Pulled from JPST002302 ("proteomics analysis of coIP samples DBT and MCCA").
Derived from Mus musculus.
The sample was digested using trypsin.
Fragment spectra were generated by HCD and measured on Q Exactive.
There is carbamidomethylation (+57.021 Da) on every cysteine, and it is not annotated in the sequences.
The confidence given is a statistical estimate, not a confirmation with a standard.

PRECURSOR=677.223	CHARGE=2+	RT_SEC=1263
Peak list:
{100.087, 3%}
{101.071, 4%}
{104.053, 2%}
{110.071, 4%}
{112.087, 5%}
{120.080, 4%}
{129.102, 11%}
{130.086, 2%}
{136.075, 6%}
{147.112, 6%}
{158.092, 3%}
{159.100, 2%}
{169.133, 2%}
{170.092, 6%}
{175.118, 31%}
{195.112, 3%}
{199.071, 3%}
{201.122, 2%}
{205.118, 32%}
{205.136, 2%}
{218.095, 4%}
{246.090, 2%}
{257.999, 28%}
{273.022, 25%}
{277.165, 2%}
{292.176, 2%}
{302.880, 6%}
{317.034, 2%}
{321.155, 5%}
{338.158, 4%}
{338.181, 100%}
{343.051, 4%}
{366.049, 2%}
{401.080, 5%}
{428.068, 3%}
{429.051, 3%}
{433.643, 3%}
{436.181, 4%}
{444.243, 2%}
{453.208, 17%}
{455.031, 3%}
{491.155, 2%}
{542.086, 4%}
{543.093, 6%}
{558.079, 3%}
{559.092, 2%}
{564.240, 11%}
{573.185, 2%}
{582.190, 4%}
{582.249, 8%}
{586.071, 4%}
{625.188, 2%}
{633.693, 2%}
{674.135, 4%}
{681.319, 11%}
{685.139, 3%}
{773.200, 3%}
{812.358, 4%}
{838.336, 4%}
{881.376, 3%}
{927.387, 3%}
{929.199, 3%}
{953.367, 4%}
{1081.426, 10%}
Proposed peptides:
- NMQDMVEDYR + an iron(III) ion in place of three protons (+52.911 Da) (site open)	0.90
Protein: Keratin, type II cytoskeletal 1 (KRT1, P04264)
Protein positions: 258-267
Fragment ions:
- Imm-Q, 101.071
- Imm-M, 104.053
- Imm-R-NH3, 112.087
- Imm-Y, 136.075
- y(1)-NH3, 158.092
- y(1), 175.118
- a(2), 218.095
- b(2), 246.090
- y(2)-NH3, 321.155
- y(2), 338.181
- y(3)-NH3, 436.181
- y(3), 453.208
- b(4), 542.086
- y(4)-H2O, 564.240
- y(4), 582.249
- y(5), 681.319
- y(6), 812.358